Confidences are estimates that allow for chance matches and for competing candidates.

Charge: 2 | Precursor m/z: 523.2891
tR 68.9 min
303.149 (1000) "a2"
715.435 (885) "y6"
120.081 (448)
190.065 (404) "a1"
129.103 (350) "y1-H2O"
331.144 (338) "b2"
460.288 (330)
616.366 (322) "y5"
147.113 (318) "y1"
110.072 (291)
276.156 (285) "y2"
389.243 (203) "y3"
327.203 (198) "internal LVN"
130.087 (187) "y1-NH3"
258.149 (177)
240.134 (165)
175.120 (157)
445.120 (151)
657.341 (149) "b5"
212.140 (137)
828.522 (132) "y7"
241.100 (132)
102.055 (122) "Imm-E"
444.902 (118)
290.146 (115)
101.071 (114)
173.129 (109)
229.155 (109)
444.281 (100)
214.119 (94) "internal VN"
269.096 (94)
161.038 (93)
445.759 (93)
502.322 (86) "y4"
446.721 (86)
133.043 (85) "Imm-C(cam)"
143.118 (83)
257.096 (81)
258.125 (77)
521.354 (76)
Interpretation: [+57.0215]-C[+57.0215]LVNLIEK
Posterior probability: 0.75

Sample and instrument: The analysed material came from Homo sapiens. Recorded for this sample: material: blood plasma; clinical group: intubated premature infant with lung injury. Peptides were produced with trypsin as the protease. The instrument in this experiment was Q Exactive; ions were fragmented by HCD.